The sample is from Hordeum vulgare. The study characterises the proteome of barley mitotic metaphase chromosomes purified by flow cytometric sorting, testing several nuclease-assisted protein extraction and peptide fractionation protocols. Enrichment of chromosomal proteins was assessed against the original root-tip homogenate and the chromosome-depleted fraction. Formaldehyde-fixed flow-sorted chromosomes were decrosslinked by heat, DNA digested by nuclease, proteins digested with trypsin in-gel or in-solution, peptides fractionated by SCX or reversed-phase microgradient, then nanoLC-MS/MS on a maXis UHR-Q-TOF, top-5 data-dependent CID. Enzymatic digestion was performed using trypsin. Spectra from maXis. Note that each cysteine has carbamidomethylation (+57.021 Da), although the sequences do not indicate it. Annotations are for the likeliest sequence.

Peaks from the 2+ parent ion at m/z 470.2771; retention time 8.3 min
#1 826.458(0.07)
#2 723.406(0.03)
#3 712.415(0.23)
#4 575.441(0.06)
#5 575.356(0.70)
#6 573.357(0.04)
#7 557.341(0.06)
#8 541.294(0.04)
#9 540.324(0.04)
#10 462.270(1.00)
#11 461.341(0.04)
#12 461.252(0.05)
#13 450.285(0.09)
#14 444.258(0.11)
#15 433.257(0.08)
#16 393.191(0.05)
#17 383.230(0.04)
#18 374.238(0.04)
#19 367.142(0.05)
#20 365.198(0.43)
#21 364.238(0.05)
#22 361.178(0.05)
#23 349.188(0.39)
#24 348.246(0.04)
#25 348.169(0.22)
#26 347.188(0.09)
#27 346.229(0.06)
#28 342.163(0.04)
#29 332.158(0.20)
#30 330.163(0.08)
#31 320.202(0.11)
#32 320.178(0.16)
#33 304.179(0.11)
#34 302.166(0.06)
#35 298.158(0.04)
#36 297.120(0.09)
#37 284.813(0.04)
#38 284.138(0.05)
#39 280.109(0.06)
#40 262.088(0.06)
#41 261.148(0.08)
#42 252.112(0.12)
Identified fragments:
252.112	internal-NH
332.158	y3-NH3
347.188	b3-H2O
348.169	b3-NH3
349.188	y3
364.238	internal-HLL
365.198	b3
444.258	y4-H2O
461.252	b4-NH3
462.270	y4
557.341	y5-H2O
573.357	b5-H2O
575.356	y5
712.415	y6
826.458	y7
Assignment: INHLLSSR
Conf.: secure
Modified residues: none | Monoisotopic mass: 938.5298 Da | Mass error: +10.5 ppm | Explained intensity: 69% | Backbone bonds with an ion: 5 of 7 | Species: Hordeum vulgare | Precursor neutral mass: 938.540 Da | Order not shown by the fragments: S6-R8